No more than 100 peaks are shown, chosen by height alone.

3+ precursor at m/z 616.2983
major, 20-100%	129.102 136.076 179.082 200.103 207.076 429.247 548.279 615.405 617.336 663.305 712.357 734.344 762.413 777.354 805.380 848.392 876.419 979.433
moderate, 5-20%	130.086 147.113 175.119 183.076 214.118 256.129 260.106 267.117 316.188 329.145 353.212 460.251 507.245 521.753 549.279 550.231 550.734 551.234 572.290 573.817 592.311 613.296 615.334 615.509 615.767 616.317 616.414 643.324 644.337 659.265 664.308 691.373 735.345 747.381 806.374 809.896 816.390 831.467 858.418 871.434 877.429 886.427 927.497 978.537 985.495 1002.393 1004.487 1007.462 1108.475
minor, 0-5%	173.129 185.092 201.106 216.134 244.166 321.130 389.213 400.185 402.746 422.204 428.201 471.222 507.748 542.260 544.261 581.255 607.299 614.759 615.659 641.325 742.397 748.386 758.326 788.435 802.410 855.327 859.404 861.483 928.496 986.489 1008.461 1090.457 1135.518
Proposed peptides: {"AQEAAAAVMQAAAN(+0.98)SAQSR": "confident, 99%"}
Mass error: +4.9 ppm
Intensity explained: 30%
From protein: AT-rich interactive domain-containing protein 1B (ARID1B, Q8NFD5)
Measured neutral mass: 1845.873 Da
Peaks accounted for:
| m/z | ion |
|---|---|
| 175.119 | y1 |
| 548.279 | y5 |
| 663.305 | y6 |
| 734.344 | y7 |
| 805.380 | y8 |
| 876.419 | y9 |
| 1004.487 | y10 |
| 1135.518 | y11 |
| 200.103 | b2 |
| 329.145 | b3 |
| 400.185 | b4 |
| 471.222 | b5 |
| 542.260 | b6 |
| 613.296 | b7 |
| 712.357 | b8 |
| 183.076 | b2-NH3 |
| 214.118 | int. AAA |
| 201.106 | b2 M+1 |
| 549.279 | y5 M+1 |
| 664.308 | y6 M+1 |
| 735.345 | y7 M+1 |
| 877.429 | y9 M+1 |

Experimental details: Sample origin: Homo sapiens. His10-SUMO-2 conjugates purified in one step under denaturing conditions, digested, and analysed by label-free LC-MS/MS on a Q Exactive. Experimental condition: strain: U2OS; extract: His10-SUMO-2 conjugate purification (denaturing). Enzyme: trypsin. The data were collected using HCD fragmentation.